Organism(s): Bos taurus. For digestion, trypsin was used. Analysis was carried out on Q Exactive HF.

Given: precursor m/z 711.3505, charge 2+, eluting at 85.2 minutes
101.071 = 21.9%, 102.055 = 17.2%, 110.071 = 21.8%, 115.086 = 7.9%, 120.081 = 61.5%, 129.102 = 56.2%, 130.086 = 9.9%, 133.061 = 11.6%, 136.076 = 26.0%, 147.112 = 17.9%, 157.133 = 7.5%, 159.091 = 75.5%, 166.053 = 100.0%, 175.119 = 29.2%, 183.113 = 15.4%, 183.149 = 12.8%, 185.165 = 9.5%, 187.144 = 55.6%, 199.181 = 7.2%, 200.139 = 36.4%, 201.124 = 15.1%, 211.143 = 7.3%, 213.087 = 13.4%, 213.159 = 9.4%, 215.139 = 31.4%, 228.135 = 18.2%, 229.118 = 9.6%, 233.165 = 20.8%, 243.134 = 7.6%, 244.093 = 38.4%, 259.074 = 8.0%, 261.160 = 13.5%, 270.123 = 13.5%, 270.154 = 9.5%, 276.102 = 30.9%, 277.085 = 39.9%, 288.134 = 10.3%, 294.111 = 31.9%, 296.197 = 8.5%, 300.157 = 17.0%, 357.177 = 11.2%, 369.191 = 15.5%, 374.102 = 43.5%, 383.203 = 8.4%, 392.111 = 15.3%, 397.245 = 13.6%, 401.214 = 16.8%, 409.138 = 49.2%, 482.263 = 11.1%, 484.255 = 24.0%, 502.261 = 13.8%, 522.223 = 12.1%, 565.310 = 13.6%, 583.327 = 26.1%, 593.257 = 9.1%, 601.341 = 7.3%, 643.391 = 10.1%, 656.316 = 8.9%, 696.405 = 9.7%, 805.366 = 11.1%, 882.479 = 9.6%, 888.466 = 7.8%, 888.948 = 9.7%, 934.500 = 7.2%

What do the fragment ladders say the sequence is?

The neutral mass is 1420.686 Da for the 2+ precursor at m/z 711.3505.

The y ions, taken from the C-terminus, build up from water plus a proton (19.018):
y1 166.053: +147.035 = M(+15.99)
y2 294.111: +128.058 = Q
y3 409.138: +115.027 = D
y4 522.223: +113.085 = L/I
y5 593.257: +71.034 = A
From the last y ion up to MH+: 828.44 = a stretch that the mass alone does not identify

b ions read from the N-terminal end; the starting point is a proton (1.007):
b2 215.139: +214.132 = a gap that could be L/I + T
b3 401.214: +186.075 = W
b4 502.261: +101.047 = T
b5 601.341: +99.080 = V

The complement of y 593.257 lies 228.10 from b 601.341: a gap that could be D + L/I, or E + V, or M + P, or N + N

The steps fix [gap 214.132]WTV[gap 228.10]ALDQM(ox), where a mass stands for residues that they leave open. Leu and Ile weigh the same, so both are written L.

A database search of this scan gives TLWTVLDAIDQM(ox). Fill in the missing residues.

The gap of 214.132 is TL, calculated 214.132.
The gap of 228.10 is LD, calculated 228.111.
The whole peptide comes to 1420.691 Da, against 1420.686 measured.

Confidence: 99%
What each peak is:
- 166.053: y1+
- 159.091: Imm-W
- 187.144: a2+
- 409.138: y3+
- 277.085: y2-NH3+
- 244.093: DQ internal
- 294.111: y2+
- 215.139: b2+
- 276.102: y2-H2O+
- 583.327: b5-H2O+
- 484.255: b4-H2O+
- 101.071: Imm-Q
- 102.055: y1-CH4SO+
- 300.157: LDA internal
- 401.214: b3+
- 183.113: TV-H2O internal
- 392.111: y3-NH3+
- 201.124: TV internal
- 502.261: b4+
- 270.123: WT-H2O internal
- 522.223: y4+
- 357.177: IDQ internal
- 288.134: WT internal
- 696.405: b6-H2O+
- 229.118: LD internal
- 882.479: b8-H2O+
- 185.165: VL-CO internal
- 213.159: VL internal
- 593.257: y5+
- 383.203: b3-H2O+
- 601.341: b5+